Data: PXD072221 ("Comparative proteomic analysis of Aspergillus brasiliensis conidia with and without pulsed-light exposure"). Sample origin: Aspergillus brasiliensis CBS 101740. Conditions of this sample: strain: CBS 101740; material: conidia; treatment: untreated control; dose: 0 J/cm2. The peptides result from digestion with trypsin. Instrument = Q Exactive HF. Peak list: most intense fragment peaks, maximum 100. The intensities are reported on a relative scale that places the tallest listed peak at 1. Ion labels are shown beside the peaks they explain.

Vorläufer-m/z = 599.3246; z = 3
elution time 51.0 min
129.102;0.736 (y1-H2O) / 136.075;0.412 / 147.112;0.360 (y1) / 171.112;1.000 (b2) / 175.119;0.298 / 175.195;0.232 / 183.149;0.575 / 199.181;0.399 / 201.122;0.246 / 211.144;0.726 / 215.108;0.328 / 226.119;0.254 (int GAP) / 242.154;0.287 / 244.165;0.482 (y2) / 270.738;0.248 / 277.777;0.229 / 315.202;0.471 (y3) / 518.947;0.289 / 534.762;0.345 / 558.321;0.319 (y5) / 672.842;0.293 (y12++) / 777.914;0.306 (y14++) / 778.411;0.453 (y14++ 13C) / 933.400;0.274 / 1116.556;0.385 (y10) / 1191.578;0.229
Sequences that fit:
1. IGAPLVEEGSWVKDAPK - 0.99
PTMs: none
Formula: C82H130N20O25
Calculated monoisotopic mass: 1794.9516 Da
Precursor error: +0.2 ppm
Cleavages seen: 8 of 16
From protein: Saccharopine dehydrogenase [NAD(+), L-lysine-forming] (ASPBRDRAFT_51745, A0A1L9UWK4)
Residues: 54-70
Organism: Aspergillus brasiliensis
Measured neutral mass: 1794.952 Da
Residues the ladder does not order: I1-G2, P4-L5, V6-E7, E8-V12, K13-D14